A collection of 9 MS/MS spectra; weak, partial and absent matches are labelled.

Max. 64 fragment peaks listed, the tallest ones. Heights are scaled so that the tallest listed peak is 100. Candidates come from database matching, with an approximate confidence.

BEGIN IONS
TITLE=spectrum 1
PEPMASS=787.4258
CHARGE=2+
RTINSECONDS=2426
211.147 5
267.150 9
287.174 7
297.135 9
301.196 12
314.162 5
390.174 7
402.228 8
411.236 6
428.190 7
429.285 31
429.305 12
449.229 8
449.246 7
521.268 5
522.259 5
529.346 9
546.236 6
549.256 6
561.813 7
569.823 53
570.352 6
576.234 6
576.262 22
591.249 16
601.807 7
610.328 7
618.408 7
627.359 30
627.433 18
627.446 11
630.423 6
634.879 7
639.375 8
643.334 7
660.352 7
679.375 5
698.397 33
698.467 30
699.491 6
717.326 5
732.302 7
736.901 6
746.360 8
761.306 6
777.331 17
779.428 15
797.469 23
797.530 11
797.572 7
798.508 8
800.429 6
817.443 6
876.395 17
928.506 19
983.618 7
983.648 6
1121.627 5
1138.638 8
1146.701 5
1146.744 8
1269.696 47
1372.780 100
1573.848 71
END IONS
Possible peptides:
1. (cam)-GSPEYWVAVVKPGK (very low)
Matched peaks: y3 = 301.196 | internal PEY = 390.174 | y4 = 429.285 | b5 = 591.249 | y6 = 627.433 | y7 = 698.467 | internal PEYWVA = 746.360 | b6 = 777.331 | y8 = 797.530 | b7 = 876.395 | y9 = 983.618 | y12 = 1372.780

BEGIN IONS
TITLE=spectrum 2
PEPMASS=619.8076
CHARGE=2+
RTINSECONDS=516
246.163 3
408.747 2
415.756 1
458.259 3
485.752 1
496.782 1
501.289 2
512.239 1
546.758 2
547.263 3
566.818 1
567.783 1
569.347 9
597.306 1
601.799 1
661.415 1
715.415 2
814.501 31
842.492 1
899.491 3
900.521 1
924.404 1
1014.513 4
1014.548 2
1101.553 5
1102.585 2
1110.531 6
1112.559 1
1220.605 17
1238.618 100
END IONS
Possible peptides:
1. HSN(deam)GQGRWPAK (fairly high)
Matched peaks: y4 = 501.289 | b10²⁺ = 546.758 | y8 = 899.491 | b8 = 924.404 | y9 = 1014.513 | y10 = 1101.553 | precursor = 1238.618

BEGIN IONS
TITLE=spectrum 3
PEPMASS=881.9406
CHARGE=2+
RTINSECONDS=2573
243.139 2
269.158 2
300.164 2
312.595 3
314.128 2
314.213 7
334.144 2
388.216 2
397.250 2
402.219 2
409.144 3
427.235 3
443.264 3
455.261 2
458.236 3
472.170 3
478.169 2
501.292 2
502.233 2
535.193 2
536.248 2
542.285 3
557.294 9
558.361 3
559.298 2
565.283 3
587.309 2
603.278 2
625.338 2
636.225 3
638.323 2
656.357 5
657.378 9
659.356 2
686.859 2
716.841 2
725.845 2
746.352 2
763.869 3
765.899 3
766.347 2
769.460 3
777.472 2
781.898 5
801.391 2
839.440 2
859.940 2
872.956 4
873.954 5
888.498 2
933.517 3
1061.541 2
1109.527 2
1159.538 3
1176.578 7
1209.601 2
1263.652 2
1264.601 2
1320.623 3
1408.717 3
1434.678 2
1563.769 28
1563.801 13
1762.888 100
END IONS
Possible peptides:
1. SILEGSDEYLVC(cam)KIH (fairly high)
Matched peaks: y2 = 269.158 | b3 = 314.213 | y3 = 397.250 | y7-NH3²⁺ = 458.236 | y4 = 557.294 | b6 = 587.309 | y5 = 656.357 | y8 = 1061.541 | y9-NH3 = 1159.538 | y9 = 1176.578 | y11 = 1320.623

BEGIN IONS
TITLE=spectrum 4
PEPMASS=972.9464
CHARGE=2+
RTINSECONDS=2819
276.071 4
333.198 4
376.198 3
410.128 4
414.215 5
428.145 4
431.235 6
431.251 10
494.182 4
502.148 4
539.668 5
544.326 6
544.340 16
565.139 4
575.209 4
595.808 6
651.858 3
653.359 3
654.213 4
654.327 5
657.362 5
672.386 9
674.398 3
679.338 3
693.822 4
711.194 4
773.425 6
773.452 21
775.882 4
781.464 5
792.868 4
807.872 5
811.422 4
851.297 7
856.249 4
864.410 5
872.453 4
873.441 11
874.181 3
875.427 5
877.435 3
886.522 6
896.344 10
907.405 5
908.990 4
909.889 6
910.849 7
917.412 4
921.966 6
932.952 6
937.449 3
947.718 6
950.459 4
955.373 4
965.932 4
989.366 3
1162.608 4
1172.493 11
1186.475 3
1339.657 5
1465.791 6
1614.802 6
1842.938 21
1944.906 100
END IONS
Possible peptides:
1. AFLDC(cam)C(cam)EYITQLRQQ (fairly high)
Matched peaks: y3-NH3 = 414.215 | y3 = 431.235 | y4 = 544.326 | y5 = 672.386 | y6 = 773.425 | y7 = 886.522 | b7 = 896.344 | y14²⁺ = 937.449 | b9 = 1172.493 | precursor = 1944.906

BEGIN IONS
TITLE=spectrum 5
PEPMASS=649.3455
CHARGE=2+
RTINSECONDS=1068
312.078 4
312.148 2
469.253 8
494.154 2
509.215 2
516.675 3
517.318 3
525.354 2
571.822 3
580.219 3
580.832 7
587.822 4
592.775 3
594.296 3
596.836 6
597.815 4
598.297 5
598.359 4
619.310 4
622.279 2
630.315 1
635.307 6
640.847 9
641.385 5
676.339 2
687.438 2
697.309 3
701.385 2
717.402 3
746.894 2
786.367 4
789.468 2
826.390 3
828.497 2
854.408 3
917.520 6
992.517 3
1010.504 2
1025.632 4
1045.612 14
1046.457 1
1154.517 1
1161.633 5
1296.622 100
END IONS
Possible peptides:
1. HDKETGITQLR (low)
Matched peaks: y4 = 517.318 | y10-H2O²⁺ = 571.822 | y8 = 917.520 | b9 = 1010.504 | y9 = 1045.612

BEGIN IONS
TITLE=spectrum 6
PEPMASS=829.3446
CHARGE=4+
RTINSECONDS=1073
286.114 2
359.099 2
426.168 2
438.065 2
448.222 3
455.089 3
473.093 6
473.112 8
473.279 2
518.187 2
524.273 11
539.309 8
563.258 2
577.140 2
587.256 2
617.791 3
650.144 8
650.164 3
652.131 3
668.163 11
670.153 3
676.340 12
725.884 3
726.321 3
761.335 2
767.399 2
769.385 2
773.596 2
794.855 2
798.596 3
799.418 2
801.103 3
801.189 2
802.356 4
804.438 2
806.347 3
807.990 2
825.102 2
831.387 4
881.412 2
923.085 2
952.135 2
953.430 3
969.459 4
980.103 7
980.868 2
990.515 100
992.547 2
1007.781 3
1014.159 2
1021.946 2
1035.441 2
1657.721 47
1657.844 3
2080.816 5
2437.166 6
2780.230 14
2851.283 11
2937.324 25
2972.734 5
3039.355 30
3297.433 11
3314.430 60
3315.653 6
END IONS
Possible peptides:
1. DC(cam)TSAGN(deam)GDQRGATKGGNDGC(cam)YTC(cam)GDVGHVAR (low)
2. DC(cam)TSAGNGDQRGATKGGN(deam)DGC(cam)YTC(cam)GDVGHVAR (very low)
The fragments leave the site open.
Matched peaks, taking the likeliest candidate: b3-H2O = 359.099 | y5 = 539.309 | y11²⁺ = 617.791 | y13²⁺ = 726.321 | precursor-NH3⁴⁺ = 825.102 | y9-NH3 = 953.430 | y29³⁺ = 980.103 | b21 = 2080.816 | y27 = 2780.230 | y28 = 2851.283 | y30 = 3039.355

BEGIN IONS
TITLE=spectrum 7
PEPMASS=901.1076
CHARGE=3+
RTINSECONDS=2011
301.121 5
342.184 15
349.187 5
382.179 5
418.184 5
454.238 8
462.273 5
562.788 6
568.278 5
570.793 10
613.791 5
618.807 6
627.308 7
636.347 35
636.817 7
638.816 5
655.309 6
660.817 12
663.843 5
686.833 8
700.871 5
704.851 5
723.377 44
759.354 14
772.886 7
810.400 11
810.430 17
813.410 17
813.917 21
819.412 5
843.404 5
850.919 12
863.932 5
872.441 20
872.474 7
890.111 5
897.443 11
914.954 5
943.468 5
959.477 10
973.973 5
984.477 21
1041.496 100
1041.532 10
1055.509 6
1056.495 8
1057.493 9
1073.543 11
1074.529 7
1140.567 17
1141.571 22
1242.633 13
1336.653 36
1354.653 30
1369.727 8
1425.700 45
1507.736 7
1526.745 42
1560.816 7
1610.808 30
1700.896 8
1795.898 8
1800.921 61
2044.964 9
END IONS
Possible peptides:
1. ITAMNNNISNP(ox)TTATVGSSSSSSISSR picked at isotope +1 (fairly high)
Matched peaks: internal NNI = 342.184 | y3 = 349.187 | internal TAMN = 418.184 | y4 = 462.273 | y12²⁺ = 570.793 | b6-H2O = 627.308 | y6 = 636.347 | y7 = 723.377 | b7 = 759.354 | y8 = 810.400 | b8 = 872.441 | y9 = 897.443 | y19²⁺ = 914.954 | b9 = 959.477 | y10 = 984.477 | y11 = 1041.496 | b10-H2O = 1055.509 | b10-NH3 = 1056.495 | b10-NH3+i = 1057.493 | y12 = 1140.567 | y12+i = 1141.571

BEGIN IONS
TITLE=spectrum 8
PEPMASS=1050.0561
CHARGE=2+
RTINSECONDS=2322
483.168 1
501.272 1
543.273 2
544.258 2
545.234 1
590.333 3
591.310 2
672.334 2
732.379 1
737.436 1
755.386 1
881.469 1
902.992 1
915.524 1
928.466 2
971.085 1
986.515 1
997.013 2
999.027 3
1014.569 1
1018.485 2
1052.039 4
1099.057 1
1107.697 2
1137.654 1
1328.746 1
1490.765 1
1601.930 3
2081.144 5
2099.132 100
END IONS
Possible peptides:
1. IINSDEVQSVVNPIK(cam)DGSK (very low)
2. IINSDEVQSVVNPIKD(cam)GSK (very low)
The fragments leave the site open.
Matched peaks, taking the likeliest candidate: b5 = 543.273 | y5 = 591.310 | y17-NH3²⁺ = 928.466 | y9 = 1014.569 | b14-H2O = 1490.765

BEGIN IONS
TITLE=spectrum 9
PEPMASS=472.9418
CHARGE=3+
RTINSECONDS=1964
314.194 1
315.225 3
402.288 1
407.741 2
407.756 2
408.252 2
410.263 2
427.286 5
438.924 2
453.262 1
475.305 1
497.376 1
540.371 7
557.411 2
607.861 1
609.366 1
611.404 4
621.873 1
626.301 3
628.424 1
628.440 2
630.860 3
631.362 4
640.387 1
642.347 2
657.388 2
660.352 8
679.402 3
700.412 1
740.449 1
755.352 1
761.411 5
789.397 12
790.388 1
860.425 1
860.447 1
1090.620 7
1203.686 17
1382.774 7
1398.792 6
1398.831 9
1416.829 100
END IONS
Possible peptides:
1. (cam)-RIFEGEALLRR (low)
2. RIFE(cam)GEALLRR (very low)
The fragments leave the site open.
Matched peaks, taking the likeliest candidate: y2-NH3 = 314.194 | y7²⁺ = 407.741 | y3-NH3 = 427.286 | y4-NH3 = 540.371 | y5-NH3 = 611.404 | y5 = 628.424 | b5-H2O = 642.347 | b5 = 660.352 | y6-NH3 = 740.449 | b6 = 789.397 | b7 = 860.425 | y9 = 1090.620 | y10 = 1203.686

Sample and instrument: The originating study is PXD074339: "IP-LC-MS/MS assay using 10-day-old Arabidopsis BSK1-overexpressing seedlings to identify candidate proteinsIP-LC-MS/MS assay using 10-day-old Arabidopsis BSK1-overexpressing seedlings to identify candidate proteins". This one is from Arabidopsis thaliana. The study seeks proteins that interact with the kinase BSK1 in Arabidopsis. The sample: material: seedlings; time: 10 days; extract: anti-GFP immunoprecipitation. Enzyme used for proteolysis: trypsin. Acquired on timsTOF Pro with CID.